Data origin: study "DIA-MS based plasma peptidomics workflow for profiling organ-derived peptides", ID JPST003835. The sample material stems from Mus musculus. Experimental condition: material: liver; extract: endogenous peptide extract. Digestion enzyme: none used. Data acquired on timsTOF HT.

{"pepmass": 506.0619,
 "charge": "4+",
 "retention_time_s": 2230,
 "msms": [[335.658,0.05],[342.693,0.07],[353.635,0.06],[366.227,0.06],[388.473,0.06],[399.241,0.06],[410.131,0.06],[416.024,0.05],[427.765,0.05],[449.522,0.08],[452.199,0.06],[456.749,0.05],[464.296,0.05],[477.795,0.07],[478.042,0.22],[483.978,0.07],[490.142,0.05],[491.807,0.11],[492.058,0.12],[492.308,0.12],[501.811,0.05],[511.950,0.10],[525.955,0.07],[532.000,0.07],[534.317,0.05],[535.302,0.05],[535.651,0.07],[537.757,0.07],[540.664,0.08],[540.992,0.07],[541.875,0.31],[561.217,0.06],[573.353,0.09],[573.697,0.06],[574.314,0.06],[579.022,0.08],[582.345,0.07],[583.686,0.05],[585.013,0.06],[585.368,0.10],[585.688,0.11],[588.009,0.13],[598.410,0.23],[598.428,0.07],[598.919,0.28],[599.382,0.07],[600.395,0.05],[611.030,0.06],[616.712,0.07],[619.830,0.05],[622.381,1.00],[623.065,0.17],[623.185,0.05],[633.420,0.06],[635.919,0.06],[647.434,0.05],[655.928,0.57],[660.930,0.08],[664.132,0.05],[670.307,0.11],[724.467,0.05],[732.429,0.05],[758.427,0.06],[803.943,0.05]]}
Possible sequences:
1. GVFRGGHDILVRSRLLLL (0.90)
Modified residues: none
Calculated monoisotopic mass: 2020.2058 Da
Error: +6.3 ppm
Bonds covered: 7 of 17
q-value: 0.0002
Protein match: Coatomer subunit gamma-1 (Copg1, Q9QZE5)
Organism: Mus musculus
Residues the ladder does not order: R4-G6, L10-L18
Peaks accounted for: 622.381 is y16^3+; 655.928 is y11^2+; 541.875 is y9^2+; 598.410 is y10^2+; 492.308 is y17^4+ 2nd isotope; 492.058 is y17^4+ isotope; 491.807 is y17^4+; 573.353 is y15^3+; 574.314 is b6; 501.811 is prec-NH3^4+; 724.467 is y12^2+